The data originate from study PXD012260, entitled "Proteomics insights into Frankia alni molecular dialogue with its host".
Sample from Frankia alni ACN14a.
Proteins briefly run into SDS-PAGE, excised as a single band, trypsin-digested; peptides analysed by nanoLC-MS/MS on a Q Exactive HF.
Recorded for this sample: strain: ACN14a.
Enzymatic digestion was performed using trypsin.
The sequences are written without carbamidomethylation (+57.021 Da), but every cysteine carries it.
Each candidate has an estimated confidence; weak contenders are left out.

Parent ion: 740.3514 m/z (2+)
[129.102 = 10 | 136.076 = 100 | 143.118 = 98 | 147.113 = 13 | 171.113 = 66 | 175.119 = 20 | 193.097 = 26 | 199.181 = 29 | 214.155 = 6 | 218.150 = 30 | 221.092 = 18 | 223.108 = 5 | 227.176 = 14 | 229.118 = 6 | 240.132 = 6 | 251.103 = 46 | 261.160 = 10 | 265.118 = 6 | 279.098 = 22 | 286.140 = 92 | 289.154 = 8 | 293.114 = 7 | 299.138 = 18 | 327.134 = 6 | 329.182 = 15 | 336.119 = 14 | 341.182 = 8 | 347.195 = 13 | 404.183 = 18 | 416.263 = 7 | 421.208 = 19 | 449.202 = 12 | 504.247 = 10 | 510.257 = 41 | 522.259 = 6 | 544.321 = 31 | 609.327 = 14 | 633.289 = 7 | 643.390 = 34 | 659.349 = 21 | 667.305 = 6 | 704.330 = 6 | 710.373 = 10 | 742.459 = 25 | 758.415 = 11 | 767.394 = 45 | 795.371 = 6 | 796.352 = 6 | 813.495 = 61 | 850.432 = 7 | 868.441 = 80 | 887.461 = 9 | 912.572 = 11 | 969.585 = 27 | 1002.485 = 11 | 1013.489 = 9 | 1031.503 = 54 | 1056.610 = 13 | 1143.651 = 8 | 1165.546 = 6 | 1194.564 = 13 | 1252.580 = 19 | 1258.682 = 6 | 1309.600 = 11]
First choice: GLDYYTGTVYEAK, probability 99%
Elemental formula: C68H98N14O23
Theoretical neutral mass: 1478.6929 Da
Precursor error: -3.2 ppm
Explained intensity: 62%
Bond coverage: 11 of 12
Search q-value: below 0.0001
Source protein: Histidine--tRNA ligase (hisS, Q0RDU0)
Protein's organism: Frankia alni
Precursor neutral mass: 1478.688 Da
Peak assignments: 147.113 is y1, 218.150 is y2, 347.195 is y3, 510.257 is y4, 609.327 is y5, 710.373 is y6, 767.394 is y7, 868.441 is y8, 1031.503 is y9, 1194.564 is y10, 1309.600 is y11, 171.113 is b2, 286.140 is b3, 449.202 is b4, 129.102 is y1-18, 329.182 is y3-18, 850.432 is y8-18, 1013.489 is y9-18, 143.118 is a2, 421.208 is a4, 229.118 is LD internal, 251.103 is DY-28 internal, 265.118 is YT internal, 279.098 is DY internal, 293.114 is YE internal, 299.138 is YY-28 internal, 327.134 is YY internal, 136.076 is Imm-Y
Another precursor seems to contribute: GYDSSGVAVVGAGALR (2+, m/z 739.88): 175.119 is y1, 221.092 is b2, 336.119 is b3, 416.263 is y4, 544.321 is y6, 643.390 is y7, 742.459 is y8, 813.495 is y9, 969.585 is y11, 1056.610 is y12, 1143.651 is y13, 1258.682 is y14